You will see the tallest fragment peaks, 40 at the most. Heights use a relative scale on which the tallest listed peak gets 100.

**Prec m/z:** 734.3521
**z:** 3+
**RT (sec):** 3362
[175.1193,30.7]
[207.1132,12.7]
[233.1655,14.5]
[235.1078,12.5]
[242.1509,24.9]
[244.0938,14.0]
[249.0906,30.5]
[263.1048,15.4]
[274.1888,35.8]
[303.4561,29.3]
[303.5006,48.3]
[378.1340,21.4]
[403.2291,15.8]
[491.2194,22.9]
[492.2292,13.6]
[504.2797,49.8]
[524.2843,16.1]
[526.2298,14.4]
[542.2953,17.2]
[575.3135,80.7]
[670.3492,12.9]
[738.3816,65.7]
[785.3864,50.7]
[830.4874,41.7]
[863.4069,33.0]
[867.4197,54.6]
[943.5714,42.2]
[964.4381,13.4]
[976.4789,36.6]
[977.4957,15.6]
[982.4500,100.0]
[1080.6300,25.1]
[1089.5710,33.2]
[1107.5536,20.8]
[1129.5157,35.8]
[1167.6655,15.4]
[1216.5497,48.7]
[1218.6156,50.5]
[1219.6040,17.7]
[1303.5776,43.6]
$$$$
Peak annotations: 175.1193 y1 +R; 274.1888 y2 +V; 403.2291 y3 +E; 504.2797 y4 +T; 575.3135 y5 +A; 738.3816 y6 +Y; 867.4197 y7 +E; 982.4500 y8 +D; 1129.5157 y9 +F; 1216.5497 y10 +S; 1303.5776 y11 +S; 242.1509 b2 +LQ; 542.2953 b5 +NSV; 670.3492 b6 +Q; 785.3864 b7 +D; 1219.6040 b11; 964.4381 y8-H2O; 524.2843 b5-H2O; 207.1132 int SF-CO; 235.1078 int SF; 244.0938 int QD; 263.1048 int FD
Candidates:
1) LQNSVQDLSSFDEYATEVR (0.99)
Molecular formula: C94H145N25O36; Calculated mass: 2200.0284 Da; Backbone bonds with an ion: 15 of 18; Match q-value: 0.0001; From protein: V-type proton ATPase subunit H (VhaSFD, Q9V3J1); Position in protein: 321-339; Precursor neutral mass: 2200.034 Da; Order not shown by the fragments: L1-Q2, N3-V5

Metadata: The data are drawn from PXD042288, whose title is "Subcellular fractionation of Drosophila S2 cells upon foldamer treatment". The sample derives from Drosophila melanogaster. Experimental condition: material: cultured cells; medium: Schneider's Drosophila medium; time: 48 h. Enzyme used for proteolysis: trypsin. Peptides were fragmented with HCD and the spectra were recorded on Q Exactive HF.